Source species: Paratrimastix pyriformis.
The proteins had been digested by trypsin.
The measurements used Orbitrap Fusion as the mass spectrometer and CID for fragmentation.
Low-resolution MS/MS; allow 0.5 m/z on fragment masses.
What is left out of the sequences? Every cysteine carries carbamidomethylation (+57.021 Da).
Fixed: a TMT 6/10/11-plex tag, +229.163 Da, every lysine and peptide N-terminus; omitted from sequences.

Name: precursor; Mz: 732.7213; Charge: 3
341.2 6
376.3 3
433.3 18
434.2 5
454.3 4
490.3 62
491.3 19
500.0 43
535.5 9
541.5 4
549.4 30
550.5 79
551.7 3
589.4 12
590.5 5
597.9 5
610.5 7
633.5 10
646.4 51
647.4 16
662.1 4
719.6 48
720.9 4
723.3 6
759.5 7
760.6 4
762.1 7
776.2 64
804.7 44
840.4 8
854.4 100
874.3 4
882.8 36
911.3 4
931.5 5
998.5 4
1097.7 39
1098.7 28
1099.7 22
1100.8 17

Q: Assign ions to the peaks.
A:
- y1 +K, 376.3
- y2 +G, 433.3
- y3 +G, 490.3
- y4 +V, 589.4
- y5 +G, 646.4
- y6 +I, 759.5
- y8 +GD, 931.5
- y10²⁺ +PA, 550.5
- b5, 723.3
- b7 +CD, 998.5
- b7²⁺, 500.0
- b8 +V, 1097.7
- b8²⁺, 549.4
- b9²⁺ +P, 597.9
- b10²⁺ +A, 633.5
- b11²⁺ +G, 662.1
- b12²⁺ +D, 719.6
- b13²⁺ +I, 776.2
- b14²⁺ +G, 804.7
- b15²⁺ +V, 854.4
- b16²⁺ +G, 882.8
- b17²⁺ +G, 911.3
- y10-H2O²⁺, 541.5
- y2 13C, 434.2
- y3 13C, 491.3
- y5 13C, 647.4
- y6 13C, 760.6
- b8 13C, 1098.7

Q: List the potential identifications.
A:
- HIGADCDVPAGDIGVGGK (99%)

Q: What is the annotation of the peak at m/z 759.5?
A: Peak m/z 759.5 -> y6: the last 6 residues (IGVGGK), charge 1+.